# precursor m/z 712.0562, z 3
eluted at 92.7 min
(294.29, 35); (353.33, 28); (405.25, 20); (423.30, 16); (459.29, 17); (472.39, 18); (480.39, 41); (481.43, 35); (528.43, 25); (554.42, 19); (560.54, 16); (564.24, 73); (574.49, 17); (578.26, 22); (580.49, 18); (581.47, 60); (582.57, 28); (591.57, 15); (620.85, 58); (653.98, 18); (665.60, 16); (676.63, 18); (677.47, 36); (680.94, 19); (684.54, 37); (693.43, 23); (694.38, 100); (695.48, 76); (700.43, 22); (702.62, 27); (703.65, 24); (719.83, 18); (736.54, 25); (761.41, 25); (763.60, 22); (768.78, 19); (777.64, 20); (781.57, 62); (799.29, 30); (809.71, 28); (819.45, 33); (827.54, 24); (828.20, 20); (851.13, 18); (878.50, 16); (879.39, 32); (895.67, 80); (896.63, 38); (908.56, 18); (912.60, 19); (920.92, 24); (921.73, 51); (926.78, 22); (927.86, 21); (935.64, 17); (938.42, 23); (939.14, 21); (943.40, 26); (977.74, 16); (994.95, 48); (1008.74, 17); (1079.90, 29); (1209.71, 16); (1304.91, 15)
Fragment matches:
m/z 694.38: y6
m/z 895.67: y8
m/z 564.24: b10++
m/z 781.57: y7
m/z 581.47: y5
m/z 620.85: b11++
m/z 994.95: b18++
m/z 480.39: y4
m/z 896.63: y8 13C
m/z 677.47: b12++ or y6-NH3
m/z 294.29: y2
m/z 582.57: y5 13C
m/z 528.43: b9++
m/z 827.54: b7
m/z 926.78: b8
m/z 828.20: b15++
m/z 777.64: b14++
m/z 768.78: b14-H2O++
m/z 1008.74: y9
m/z 423.30: y3
Match: RAVEK[+43.0058]LSVEALNSLTGEFK
Estimated confidence: toss-up
Other possibilities: [+43.0058]-RAVEKLSVEALNSLTGEFK, toss-up
Positional isomers that this scan does not fully resolve.
Observed mass: 2133.147 Da

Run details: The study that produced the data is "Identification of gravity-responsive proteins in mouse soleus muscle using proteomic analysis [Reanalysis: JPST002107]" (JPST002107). The sample was sourced from Mus musculus. Digest: trypsin. The instrument in this experiment was LTQ Orbitrap Elite; ions were fragmented by CID. Fragment m/z values are accurate only to about 0.5.